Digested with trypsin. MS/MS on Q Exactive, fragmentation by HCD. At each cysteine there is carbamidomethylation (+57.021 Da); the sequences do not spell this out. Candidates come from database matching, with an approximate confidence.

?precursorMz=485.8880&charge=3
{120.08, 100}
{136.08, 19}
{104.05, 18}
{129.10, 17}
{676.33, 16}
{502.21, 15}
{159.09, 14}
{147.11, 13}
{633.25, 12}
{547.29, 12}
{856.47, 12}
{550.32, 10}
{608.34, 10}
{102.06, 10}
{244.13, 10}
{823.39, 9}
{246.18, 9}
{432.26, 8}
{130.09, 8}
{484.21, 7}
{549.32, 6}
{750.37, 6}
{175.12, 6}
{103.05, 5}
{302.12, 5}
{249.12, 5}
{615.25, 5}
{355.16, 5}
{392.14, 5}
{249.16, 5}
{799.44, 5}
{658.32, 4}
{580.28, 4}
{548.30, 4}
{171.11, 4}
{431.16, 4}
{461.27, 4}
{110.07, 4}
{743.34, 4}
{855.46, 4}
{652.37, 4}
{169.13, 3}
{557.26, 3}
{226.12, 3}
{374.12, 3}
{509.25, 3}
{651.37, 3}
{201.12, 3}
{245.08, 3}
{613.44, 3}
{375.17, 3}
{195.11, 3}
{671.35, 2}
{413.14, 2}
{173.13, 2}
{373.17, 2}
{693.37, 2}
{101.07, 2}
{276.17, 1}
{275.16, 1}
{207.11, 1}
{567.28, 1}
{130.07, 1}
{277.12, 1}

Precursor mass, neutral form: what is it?
1454.642 Da, found by subtracting 1.00728 from the m/z and multiplying the difference by 3.

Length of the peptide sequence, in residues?
11 residues long.

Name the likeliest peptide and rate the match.
- KDEEMFEDWVK 0.99

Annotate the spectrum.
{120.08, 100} [F immonium]
{136.08, 19} [?]
{104.05, 18} [M immonium]
{129.10, 17} [y1-H2O]
{676.33, 16} [y5]
{502.21, 15} [b4]
{159.09, 14} [W immonium]
{147.11, 13} [y1]
{633.25, 12} [b5]
{547.29, 12} [y4]
{856.47, 12} [?]
{550.32, 10} [?]
{608.34, 10} [?]
{102.06, 10} [E immonium]
{244.13, 10} [b2]
{823.39, 9} [y6]
{246.18, 9} [y2]
{432.26, 8} [y3]
{130.09, 8} [y1-NH3]
{484.21, 7} [b4-H2O]
{549.32, 6} [?]
{750.37, 6} [?]
{175.12, 6} [?]
{103.05, 5} [?]
{302.12, 5} [int. DW]
{249.12, 5} [int. FE-CO]
{615.25, 5} [b5-H2O]
{355.16, 5} [b3-H2O]
{392.14, 5} [int. FED]
{249.16, 5} [?]
{799.44, 5} [?]
{658.32, 4} [y5-H2O]
{580.28, 4} [?]
{548.30, 4} [?]
{171.11, 4} [?]
{431.16, 4} [int. EDW]
{461.27, 4} [?]
{110.07, 4} [?]
{743.34, 4} [?]
{855.46, 4} [?]
{652.37, 4} [?]
{169.13, 3} [?]
{557.26, 3} [?]
{226.12, 3} [b2-H2O]
{374.12, 3} [int. DEE]
{509.25, 3} [?]
{651.37, 3} [?]
{201.12, 3} [?]
{245.08, 3} [int. DE]
{613.44, 3} [?]
{375.17, 3} [?]
{195.11, 3} [?]
{671.35, 2} [?]
{413.14, 2} [int. EDW-H2O]
{173.13, 2} [?]
{373.17, 2} [b3]
{693.37, 2} [?]
{101.07, 2} [?]
{276.17, 1} [?]
{275.16, 1} [?]
{207.11, 1} [?]
{567.28, 1} [?]
{130.07, 1} [?]
{277.12, 1} [int. FE]

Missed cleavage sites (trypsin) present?
Yes; the enzyme missed 1, after K1.

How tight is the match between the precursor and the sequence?
Error +2.3 ppm vs. calculated m/z 485.8869.

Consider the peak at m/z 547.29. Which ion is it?
At m/z 547.29 the ion is y4, which denotes the last 4 residues (DWVK), charge 1+.

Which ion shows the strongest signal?
m/z 120.08 is identified as F immonium, representing the immonium ion of phenylalanine.